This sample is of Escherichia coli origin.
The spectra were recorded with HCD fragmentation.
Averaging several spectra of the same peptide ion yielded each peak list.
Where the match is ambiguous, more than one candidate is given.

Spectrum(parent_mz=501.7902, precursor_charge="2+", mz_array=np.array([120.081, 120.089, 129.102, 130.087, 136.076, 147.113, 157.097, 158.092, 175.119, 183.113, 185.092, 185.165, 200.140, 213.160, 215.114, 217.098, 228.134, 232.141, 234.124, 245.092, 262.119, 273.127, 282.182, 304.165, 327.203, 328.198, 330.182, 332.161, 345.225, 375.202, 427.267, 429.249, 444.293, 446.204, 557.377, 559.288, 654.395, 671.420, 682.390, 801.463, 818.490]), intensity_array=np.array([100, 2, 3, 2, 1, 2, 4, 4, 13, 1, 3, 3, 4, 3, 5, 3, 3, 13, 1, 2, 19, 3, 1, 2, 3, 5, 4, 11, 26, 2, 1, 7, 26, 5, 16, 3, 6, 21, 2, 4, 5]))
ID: [Formyl]-GVFNLVLGR
Est. probability: 99%
Other contenders: none close
Molecular formula: C46H75N13O12; Bond coverage: 7 of 8
Ion assignments:
| m/z | ion |
|---|---|
| 175.12 | y1 |
| 232.14 | y2 |
| 345.23 | y3 |
| 444.29 | y4 |
| 557.38 | y5 |
| 671.42 | y6 |
| 818.49 | y7 |
| 185.09 | b2 |
| 332.16 | b3 |
| 446.20 | b4 |
| 559.29 | b5 |
| 158.09 | y1-NH3 |
| 215.11 | y2-NH3 |
| 328.20 | y3-NH3 |
| 427.27 | y4-NH3 |
| 654.40 | y6-NH3 |
| 801.46 | y7-NH3 |
| 157.10 | a2 |
| 304.17 | a3 |
| 185.17 | internal LV-CO |
| 200.14 | internal NL-CO |
| 213.16 | internal LV |
| 228.13 | internal NL |
| 234.12 | internal FN-CO |
| 262.12 | internal FN |
| 327.20 | internal NLV |
| 375.20 | internal FNL |
| 120.08 | imm(F) |